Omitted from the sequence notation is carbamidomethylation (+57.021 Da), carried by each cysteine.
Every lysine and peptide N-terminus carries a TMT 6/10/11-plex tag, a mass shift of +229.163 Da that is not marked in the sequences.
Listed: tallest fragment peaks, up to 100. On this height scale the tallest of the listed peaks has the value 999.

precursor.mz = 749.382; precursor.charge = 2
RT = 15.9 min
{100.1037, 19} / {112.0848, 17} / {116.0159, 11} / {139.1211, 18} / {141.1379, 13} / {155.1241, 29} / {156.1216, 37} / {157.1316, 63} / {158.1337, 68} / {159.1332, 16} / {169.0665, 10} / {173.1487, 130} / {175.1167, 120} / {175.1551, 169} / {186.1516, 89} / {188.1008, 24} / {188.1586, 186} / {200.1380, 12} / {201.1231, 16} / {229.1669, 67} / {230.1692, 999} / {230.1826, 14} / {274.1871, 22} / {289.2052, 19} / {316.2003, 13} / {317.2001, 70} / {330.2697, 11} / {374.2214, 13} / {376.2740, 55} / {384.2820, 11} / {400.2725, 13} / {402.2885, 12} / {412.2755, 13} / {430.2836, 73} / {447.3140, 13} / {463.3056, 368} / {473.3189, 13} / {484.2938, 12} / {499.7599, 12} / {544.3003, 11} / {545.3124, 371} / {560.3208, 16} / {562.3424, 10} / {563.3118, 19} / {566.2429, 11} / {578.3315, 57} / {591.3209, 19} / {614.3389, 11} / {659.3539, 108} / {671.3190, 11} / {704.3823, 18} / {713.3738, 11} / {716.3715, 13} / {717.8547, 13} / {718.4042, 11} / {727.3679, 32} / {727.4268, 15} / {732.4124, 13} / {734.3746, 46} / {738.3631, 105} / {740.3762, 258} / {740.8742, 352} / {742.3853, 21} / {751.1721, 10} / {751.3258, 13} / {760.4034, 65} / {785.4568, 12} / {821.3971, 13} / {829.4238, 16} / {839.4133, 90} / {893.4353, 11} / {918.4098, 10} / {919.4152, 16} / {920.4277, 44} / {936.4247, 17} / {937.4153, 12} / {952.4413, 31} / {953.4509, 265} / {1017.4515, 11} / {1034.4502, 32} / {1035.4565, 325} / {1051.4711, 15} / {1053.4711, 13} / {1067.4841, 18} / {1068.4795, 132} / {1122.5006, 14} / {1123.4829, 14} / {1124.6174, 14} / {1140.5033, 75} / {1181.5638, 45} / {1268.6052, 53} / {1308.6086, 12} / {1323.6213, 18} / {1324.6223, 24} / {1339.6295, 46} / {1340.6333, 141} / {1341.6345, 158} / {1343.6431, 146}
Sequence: SIDNTCDSK - 99%
Modifications: only the fixed ones
Cleavages seen: 8 of 8
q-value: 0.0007
Residues whose order the peaks leave open: none
Fragment ions:
230.1692  cleaved tag
545.3124  b3
463.3056  y2
740.8742  prec-NH3++
1035.4565  b7
953.4509  y6
740.3762  prec-H2O++
1068.4795  y7
659.3539  b4
738.3631  y4
839.4133  y5
430.2836  b2
317.2001  b1
760.4034  b5
578.3315  y3
376.2740  y1
1181.5638  y8
920.4277  b6
742.3853  b5-H2O
289.2052  a1
936.4247  y6-NH3
560.3208  y3-H2O
412.2755  b2-H2O
821.3971  y5-H2O
402.2885  a2
1017.4515  b7-H2O

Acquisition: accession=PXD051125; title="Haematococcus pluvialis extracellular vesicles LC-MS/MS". Sample details: organism: Haematococcus pluvialis; material: extracellular vesicles from culture medium; treatment: high light (350 µmol/m2/s) and sodium acetate (45 mM) stress; extract: exosome protein extraction kit, tryptic peptides; method: TMT labelling, HPLC fractionation, LC-MS/MS. Digested with trypsin.